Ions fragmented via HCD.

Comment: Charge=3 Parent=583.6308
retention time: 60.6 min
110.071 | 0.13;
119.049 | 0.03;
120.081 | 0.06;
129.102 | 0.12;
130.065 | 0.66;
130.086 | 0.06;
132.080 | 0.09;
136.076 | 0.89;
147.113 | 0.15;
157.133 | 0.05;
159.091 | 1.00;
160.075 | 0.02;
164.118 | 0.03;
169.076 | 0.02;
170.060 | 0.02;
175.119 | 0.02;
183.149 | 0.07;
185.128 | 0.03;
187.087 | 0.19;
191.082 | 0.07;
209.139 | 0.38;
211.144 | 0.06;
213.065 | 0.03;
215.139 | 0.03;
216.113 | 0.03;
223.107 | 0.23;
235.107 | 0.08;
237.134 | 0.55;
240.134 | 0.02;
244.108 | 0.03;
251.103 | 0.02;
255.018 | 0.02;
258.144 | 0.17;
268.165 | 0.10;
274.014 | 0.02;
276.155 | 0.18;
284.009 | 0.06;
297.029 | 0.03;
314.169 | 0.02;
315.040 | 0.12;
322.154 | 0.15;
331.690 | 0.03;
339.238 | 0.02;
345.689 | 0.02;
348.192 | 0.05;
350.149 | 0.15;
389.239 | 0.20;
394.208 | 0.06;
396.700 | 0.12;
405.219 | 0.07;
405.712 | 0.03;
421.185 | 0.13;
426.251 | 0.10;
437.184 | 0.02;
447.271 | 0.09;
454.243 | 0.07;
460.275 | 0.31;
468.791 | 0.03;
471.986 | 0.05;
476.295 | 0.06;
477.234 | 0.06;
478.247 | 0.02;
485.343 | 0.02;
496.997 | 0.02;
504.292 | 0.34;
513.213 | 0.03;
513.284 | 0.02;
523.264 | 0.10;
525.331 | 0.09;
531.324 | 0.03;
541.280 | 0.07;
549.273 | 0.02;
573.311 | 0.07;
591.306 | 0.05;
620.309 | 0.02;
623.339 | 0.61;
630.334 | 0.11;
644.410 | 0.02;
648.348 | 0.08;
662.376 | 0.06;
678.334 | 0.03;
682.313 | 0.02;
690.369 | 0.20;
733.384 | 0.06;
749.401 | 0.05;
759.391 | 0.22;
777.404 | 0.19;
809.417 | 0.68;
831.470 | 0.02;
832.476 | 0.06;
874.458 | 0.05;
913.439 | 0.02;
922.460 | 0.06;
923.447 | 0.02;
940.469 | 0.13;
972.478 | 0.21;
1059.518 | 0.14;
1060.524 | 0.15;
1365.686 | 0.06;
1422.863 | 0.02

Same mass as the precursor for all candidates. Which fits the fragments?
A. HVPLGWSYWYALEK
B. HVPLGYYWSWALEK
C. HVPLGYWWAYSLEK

HVPLGWSYWYALEK (A). Matched b and y ions: 15 for A, 8 for B and 6 for C.

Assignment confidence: near certain, 99%
Annotated peaks:
- y_1, 147.113
- y_2, 276.155
- y_3, 389.239
- y_4, 460.275
- y_5, 623.339
- y_6, 809.417
- y_7, 972.478
- y_8, 1059.518
- b_2, 237.134
- b_4, 447.271
- b_5, 504.292
- b_6, 690.369
- b_6^2, 345.689
- b_7, 777.404
- b_8, 940.469
- y_1-18, 129.102
- y_1-17, 130.086
- y_2-18, 258.144
- y_6-17^2, 396.700
- b_7-18, 759.391
- b_8-18, 922.460
- a_2, 209.139
- a_5, 476.295
- a_6, 662.376
- internal-AL-28, 157.133
- internal-PL-28, 183.149
- internal-AL, 185.128
- internal-PL, 211.144
- internal-GW-28, 216.113
- internal-SY-28, 223.107
- internal-YA, 235.107
- internal-GW, 244.108
- internal-SY, 251.103
- internal-PLG, 268.165
- internal-ALE, 314.169
- internal-YW-28, 322.154
- internal-YAL, 348.192
- internal-YW, 350.149
- internal-WYA, 421.185
- internal-WSY, 437.184
- internal-PLGW, 454.243
- internal-YALE, 477.234
- internal-YWY, 513.213
- internal-PLGWS, 541.280
- imm. H, 110.071
- imm. Y, 136.076
- imm. W, 159.091
- y_8+i, 1060.524